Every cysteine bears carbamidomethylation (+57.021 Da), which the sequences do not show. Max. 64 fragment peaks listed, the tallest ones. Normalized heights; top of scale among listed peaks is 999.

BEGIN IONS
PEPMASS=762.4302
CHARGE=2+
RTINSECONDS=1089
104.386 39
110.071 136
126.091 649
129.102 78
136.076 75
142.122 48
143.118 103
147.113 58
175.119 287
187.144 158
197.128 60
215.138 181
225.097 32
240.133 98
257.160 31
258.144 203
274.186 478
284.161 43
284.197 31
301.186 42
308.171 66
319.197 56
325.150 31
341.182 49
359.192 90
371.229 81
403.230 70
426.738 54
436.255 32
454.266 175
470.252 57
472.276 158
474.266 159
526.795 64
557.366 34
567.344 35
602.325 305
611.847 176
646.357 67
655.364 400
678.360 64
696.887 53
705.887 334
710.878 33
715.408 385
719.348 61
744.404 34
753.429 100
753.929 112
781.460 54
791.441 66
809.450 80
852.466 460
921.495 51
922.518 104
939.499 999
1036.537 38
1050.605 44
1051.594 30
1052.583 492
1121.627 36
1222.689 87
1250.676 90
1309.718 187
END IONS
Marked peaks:
ion	m/z
y1	175.12
y2	274.19
y3	403.23
y4	474.27
y5	602.33
y6	715.41
y7	852.47
y7²⁺	426.74
y8	939.50
y8²⁺	470.25
y9	1052.58
y9²⁺	526.80
y10	1222.69
y10²⁺	611.85
y11	1309.72
y11²⁺	655.36
y12²⁺	705.89
b2	215.14
b4	472.28
b7	809.45
b10	1121.63
b11	1250.68
y2-NH3	257.16
y8-H2O	921.50
y11-H2O²⁺	646.36
y12-H2O²⁺	696.89
b2-H2O	197.13
b3-H2O	284.16
b4-H2O	454.27
b5-H2O	567.34
b7-H2O	791.44
a2	187.14
a7	781.46
parent-H2O²⁺	753.43
SH internal	225.10
SK(+42.01)-H2O internal	240.13
SK(+42.01) internal	258.14
K(+42.01)L internal	284.20
TSK(+42.01)-H2O internal	341.18
TSK(+42.01) internal	359.19
SK(+42.01)L internal	371.23
H immonium	110.07
K(ac)-NH3 immonium	126.09
K(ac) immonium	143.12
parent-H2O²⁺ isotope	753.93
Peptide call: ITSK(+42.01)LSHLQAEVR [99%]
Molecular formula: C66H114N20O21
From protein: Peptide chain release factor 2 (prfB, Q53915)
Stretches of unproven order: none

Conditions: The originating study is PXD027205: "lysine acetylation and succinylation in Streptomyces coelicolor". Species sampled: Streptomyces coelicolor. Mycelium from TSB with 50 mM glucose was lysed in urea buffer with deacetylase inhibitors, TCA-precipitated and trypsin-digested. Acetyl- or succinyl-lysine peptides were enriched with antibody beads and run by nanoLC-MS/MS, data-dependent top 20, on a Q Exactive Orbitrap. Experimental condition: strain: M145; material: mycelium cells; medium: TSB with 50 mM glucose; time: log phase, 2 days. Cleavage enzyme: trypsin. These are HCD spectra acquired on Q Exactive HF-X.